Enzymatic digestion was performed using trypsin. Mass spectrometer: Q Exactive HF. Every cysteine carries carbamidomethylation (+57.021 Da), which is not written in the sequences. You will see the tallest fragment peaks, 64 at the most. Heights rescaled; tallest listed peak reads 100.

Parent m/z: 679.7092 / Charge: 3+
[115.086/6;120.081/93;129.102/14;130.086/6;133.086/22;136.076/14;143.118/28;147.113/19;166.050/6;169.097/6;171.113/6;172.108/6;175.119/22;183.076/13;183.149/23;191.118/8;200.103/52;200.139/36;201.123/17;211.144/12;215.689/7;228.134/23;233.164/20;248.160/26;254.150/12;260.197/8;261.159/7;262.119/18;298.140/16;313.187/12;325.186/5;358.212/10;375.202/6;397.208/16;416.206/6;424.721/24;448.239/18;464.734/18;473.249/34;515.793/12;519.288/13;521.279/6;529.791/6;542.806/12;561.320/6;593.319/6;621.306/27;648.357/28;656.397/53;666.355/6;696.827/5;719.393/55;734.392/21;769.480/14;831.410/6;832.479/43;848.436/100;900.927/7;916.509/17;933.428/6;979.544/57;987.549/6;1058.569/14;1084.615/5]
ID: NIGQHALNPLFIASLAETK [secure]
Modified residues: none; Chemical formula: C92H149N25O27; Theoretical neutral mass: 2036.1055 Da; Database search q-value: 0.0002; Observed mass: 2036.106 Da; Residues whose order the peaks leave open: N1-I2, G3-A6, A16-E17
Peak labels: 147.113 = y1, 248.160 = y2, 448.239 = y4, 561.320 = y5, 648.357 = y6, 719.393 = y7, 832.479 = y8, 979.544 = y9, 228.134 = b2, 621.306 = b6, 734.392 = b7, 848.436 = b8, 424.721 = b8^2, 473.249 = b9^2, 1058.569 = b10, 529.791 = b10^2, 129.102 = y1-H2O, 130.086 = y1-NH3, 831.410 = b8-NH3, 416.206 = b8-NH3^2, 464.734 = b9-NH3^2, 521.279 = b10-NH3^2, 200.139 = a2, 593.319 = a6, 143.118 = int. IG-CO, 171.113 = int. IG, 183.149 = int. PL-CO, 201.123 = int. SL, 211.144 = int. PL, 233.164 = int. LF-CO, 261.159 = int. LF, 325.186 = int. LNP, 358.212 = int. PLF, 120.081 = imm(F)